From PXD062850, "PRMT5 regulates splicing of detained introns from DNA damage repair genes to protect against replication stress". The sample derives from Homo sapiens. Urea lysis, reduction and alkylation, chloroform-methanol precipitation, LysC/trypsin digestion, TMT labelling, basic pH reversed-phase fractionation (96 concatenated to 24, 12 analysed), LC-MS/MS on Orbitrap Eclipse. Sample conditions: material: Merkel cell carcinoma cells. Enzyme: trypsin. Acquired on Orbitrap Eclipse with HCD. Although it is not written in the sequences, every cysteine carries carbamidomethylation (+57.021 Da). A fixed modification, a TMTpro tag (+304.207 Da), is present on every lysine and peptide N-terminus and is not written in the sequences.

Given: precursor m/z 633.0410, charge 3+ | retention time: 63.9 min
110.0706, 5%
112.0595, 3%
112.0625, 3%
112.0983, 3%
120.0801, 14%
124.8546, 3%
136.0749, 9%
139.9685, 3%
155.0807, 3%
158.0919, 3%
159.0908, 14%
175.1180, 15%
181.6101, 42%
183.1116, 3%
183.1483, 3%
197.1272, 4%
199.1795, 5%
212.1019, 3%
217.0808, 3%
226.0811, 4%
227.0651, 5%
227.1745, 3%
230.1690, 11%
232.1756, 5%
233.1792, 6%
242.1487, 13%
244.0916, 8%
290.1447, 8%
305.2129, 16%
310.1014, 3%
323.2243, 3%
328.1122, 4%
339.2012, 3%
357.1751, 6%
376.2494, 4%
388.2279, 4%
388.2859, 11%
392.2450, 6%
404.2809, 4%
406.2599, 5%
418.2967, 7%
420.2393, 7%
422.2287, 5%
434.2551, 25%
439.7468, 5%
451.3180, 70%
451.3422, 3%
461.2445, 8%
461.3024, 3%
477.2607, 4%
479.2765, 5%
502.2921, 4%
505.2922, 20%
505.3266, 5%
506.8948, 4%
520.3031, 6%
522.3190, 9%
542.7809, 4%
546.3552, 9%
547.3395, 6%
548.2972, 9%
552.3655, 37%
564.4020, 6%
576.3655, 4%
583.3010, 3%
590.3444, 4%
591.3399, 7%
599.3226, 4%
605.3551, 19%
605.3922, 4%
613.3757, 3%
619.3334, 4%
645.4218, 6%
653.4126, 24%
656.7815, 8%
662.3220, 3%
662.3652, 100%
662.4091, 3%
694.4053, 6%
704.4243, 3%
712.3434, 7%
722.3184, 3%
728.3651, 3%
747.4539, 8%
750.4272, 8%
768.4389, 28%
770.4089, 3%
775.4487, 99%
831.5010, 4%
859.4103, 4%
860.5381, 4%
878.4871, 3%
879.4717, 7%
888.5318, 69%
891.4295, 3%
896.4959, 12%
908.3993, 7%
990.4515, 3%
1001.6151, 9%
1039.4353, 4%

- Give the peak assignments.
  451.3180 y(1) +K, 552.3655 y(2) +T, 653.4126 y(3) +T, 768.4389 y(4) +D, 896.4959 y(5) +Q, 505.2922 y(6)++ +L, 434.2551 b(1) +E, 547.3395 b(2) +L, 662.3652 b(3) +D, 775.4487 b(4) +I, 888.5318 b(5) +L, 1001.6151 b(6) +L, 750.4272 y(4)-H2O, 878.4871 y(5)-H2O, 879.4717 y(5)-NH3, 439.7468 y(5)-H2O++, 406.2599 a(1), 747.4539 a(4), 860.5381 a(5), 199.1795 int. IL-CO, 217.0808 int. DT, 227.1745 int. IL, 242.1487 int. LQ, 244.0916 int. QD, 357.1751 int. LQD, 305.2129 cleaved tag

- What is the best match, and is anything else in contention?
  ELDILLQDTTK, firm, 99%

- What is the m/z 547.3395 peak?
  You are looking at b(2) at m/z 547.3395, which corresponds to the first 2 residues (EL), charge 1+.

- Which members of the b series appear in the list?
  b1, b2, b3, b4, b5 and b6.

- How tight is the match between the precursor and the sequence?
  Computed m/z 633.0428, giving -2.8 ppm error.

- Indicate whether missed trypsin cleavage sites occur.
  No missed sites.